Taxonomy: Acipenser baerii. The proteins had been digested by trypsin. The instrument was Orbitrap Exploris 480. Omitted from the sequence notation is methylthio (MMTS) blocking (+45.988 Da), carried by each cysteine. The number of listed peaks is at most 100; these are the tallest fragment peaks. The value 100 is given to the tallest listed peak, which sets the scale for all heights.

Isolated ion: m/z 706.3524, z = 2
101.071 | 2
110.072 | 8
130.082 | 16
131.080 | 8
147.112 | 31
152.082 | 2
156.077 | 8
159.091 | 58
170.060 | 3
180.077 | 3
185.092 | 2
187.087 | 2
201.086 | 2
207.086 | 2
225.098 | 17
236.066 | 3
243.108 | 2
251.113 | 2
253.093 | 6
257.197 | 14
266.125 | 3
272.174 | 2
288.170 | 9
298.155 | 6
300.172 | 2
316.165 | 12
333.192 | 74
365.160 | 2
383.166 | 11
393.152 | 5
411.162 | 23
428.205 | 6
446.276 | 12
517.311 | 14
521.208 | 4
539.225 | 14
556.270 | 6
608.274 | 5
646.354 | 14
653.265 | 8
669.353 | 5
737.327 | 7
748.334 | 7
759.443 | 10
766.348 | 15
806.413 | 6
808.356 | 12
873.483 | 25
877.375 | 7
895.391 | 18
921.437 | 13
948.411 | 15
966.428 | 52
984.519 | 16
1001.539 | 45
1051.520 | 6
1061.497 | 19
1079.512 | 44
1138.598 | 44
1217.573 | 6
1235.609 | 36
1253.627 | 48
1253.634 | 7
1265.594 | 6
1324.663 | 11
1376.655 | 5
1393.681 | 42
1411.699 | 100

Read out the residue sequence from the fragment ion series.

Precursor m/z = 706.3524, charge = 2+, neutral mass = 1410.690 Da.

y series read C-terminus first; origin at water plus a proton (19.018):
y1 147.112: +128.094 = K
y2 333.192: +186.080 = W
y3 446.276: +113.084 = L/I
y4 517.311: +71.035 = A
y5 646.354: +129.043 = E
y6 759.443: +113.089 = L/I
y7 873.483: +114.040 = N
y8 1001.539: +128.056 = Q
y9 1138.598: +137.059 = H
y10 1253.627: +115.029 = perhaps D
y11 1324.663: +71.036 = A
The gap from the last y ion to the whole peptide (MH+) is 87.03, which corresponds to S

From the N-terminus, the b series, with one proton (1.007) as its origin:
b? 411.162: +410.155 = a stretch of undetermined residues
b? 539.225: +128.063 = Q
b? 653.265: +114.040 = N
b? 766.348: +113.083 = L/I
b? 895.391: +129.043 = E
b? 966.428: +71.037 = A
b? 1079.512: +113.084 = L/I
b? 1265.594: +186.082 = W
Taking water and the last b ion from MH+ leaves 128.09 = K

Partial sequence: SA[115.029]HQNLEALWK. Mass does not tell L from I, so L stands for either.

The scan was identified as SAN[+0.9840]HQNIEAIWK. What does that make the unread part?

115.029: N[+0.9840], 115.027 by calculation
Peptide mass: 1410.689 Da (calculated).

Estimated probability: 99%
Fragment matches: 101.071 is immonium Q, 110.072 is immonium H, 131.080 is a2, 147.112 is y1, 159.091 is immonium W, 201.086 is internal-EA, 225.098 is internal-N[+0.9840]H-CO, 243.108 is internal-QN, 253.093 is internal-N[+0.9840]H, 266.125 is internal-HQ, 272.174 is internal-IW-CO, 300.172 is internal-IW, 316.165 is y2-NH3, 333.192 is y2, 383.166 is a4, 393.152 is b4-H2O, 411.162 is b4, 446.276 is y3, 517.311 is y4, 521.208 is b5-H2O, 539.225 is b5, 646.354 is y5, 653.265 is b6, 748.334 is b7-H2O, 759.443 is y6, 766.348 is b7, 873.483 is y7, 877.375 is b8-H2O, 895.391 is b8, 948.411 is b9-H2O, 966.428 is b9, 984.519 is y8-NH3, 1001.539 is y8, 1051.520 is a10, 1061.497 is b10-H2O, 1079.512 is b10, 1138.598 is y9, 1235.609 is y10-H2O, 1253.627 is y10, 1265.594 is b11, 1324.663 is y11, 1411.699 is prec